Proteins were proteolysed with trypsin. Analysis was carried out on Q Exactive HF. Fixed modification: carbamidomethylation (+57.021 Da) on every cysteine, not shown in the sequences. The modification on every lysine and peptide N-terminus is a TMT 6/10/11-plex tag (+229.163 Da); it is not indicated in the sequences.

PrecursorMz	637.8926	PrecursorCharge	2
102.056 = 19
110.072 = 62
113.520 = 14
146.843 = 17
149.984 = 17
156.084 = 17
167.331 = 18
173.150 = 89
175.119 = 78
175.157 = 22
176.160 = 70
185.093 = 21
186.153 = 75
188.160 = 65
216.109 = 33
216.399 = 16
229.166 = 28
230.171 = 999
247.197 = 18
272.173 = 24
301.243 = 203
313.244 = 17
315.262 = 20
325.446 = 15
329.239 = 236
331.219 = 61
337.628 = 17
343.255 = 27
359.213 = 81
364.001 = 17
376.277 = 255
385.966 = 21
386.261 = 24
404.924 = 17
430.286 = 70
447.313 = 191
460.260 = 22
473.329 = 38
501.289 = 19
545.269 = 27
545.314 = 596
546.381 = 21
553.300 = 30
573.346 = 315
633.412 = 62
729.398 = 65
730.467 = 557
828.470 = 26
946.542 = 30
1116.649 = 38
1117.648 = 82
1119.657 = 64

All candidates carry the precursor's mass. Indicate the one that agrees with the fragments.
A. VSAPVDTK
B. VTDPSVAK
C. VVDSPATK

B, VTDPSVAK. Ion matches (b and y): 3 for A, 11 for B and 3 for C.

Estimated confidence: 0.99
Peaks accounted for:
230.171 tag ion
545.314 b3
730.467 y5
376.277 y1
329.239 b1
301.243 a1
447.313 y2
430.286 b2
729.398 b5
633.412 y4
946.542 y7
828.470 b6
546.381 y3
185.093 int. PS